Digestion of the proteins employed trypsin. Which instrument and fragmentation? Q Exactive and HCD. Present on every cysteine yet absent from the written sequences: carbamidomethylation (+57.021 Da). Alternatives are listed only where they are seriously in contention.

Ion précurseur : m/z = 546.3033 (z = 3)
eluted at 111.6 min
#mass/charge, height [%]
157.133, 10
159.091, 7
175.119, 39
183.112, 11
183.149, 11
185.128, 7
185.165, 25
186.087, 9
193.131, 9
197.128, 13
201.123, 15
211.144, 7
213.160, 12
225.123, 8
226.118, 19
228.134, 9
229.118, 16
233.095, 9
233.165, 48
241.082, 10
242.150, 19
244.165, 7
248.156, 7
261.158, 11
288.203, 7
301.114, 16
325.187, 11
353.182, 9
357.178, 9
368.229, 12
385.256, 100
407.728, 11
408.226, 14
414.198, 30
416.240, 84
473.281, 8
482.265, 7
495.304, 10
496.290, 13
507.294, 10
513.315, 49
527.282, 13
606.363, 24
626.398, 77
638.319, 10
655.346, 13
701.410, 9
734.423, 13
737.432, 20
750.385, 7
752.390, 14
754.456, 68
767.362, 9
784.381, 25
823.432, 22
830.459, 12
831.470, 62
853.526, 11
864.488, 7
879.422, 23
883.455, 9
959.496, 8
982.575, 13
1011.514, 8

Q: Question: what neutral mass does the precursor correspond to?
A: Neutral mass = 3 × (m/z − 1.00728) = 1635.888 Da.

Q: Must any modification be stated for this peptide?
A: No, there is none to report.

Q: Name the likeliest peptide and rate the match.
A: LDGQLQEVQLQPIR (prob. 0.99)

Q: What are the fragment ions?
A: 385.256: y3; 626.398: y5; 754.456: y6; 513.315: y4; 175.119: y1; 414.198: b4; 784.381: b7; 737.432: y6-17; 242.150: internal QL; 226.118: internal QP; 229.118: b2; 301.114: internal DGQ; 201.123: a2; 527.282: b5; 982.575: y8; 496.290: y4-17; 655.346: b6; 368.229: y3-17; 183.149: internal PI-28; 853.526: y7; 495.304: y4-18; 638.319: b6-17; 228.134: internal VQ; 193.131: y3^2+; 883.455: b8; 357.178: internal QEV; 186.087: internal GQ; 767.362: b7-17; 1011.514: b9; 288.203: y2; 211.144: internal PI

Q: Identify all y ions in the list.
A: y1, y2, y3, y4, y5, y6, y7 and y8.

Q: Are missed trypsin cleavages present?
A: No missed cleavages.